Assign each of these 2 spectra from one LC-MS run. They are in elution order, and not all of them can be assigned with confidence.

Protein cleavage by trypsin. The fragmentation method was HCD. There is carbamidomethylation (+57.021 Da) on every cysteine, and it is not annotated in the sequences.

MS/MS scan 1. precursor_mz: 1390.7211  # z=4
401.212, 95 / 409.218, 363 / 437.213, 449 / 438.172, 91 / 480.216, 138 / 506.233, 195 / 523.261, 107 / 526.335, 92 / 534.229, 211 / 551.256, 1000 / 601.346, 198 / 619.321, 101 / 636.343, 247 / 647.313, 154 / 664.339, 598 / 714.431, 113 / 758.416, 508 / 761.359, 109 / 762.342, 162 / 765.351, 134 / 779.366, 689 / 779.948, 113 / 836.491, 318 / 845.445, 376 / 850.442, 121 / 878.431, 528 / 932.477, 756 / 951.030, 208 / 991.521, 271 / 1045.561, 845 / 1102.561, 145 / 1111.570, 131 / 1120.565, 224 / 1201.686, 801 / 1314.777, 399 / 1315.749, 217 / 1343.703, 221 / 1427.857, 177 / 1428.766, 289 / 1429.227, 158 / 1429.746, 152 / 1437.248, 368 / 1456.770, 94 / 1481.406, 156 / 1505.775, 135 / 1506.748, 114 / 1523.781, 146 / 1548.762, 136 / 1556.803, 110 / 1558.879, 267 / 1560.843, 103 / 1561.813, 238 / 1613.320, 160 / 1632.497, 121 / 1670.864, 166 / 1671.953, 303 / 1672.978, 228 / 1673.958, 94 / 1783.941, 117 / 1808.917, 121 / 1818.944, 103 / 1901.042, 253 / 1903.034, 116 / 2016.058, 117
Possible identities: unidentified
Measured neutral mass: 5558.855 Da

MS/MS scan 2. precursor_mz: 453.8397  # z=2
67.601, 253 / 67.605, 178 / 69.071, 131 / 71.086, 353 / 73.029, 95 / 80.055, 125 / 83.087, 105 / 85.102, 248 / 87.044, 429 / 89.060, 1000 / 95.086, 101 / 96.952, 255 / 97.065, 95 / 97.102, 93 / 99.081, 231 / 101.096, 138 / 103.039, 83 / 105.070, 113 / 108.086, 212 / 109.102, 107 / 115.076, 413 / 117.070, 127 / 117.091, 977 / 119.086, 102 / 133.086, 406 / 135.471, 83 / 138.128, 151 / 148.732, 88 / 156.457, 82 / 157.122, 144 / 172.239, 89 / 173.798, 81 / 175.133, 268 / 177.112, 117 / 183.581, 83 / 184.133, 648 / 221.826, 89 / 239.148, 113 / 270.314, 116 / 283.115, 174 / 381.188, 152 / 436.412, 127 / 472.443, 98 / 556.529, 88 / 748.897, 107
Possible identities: unassigned
Measured neutral mass: 905.665 Da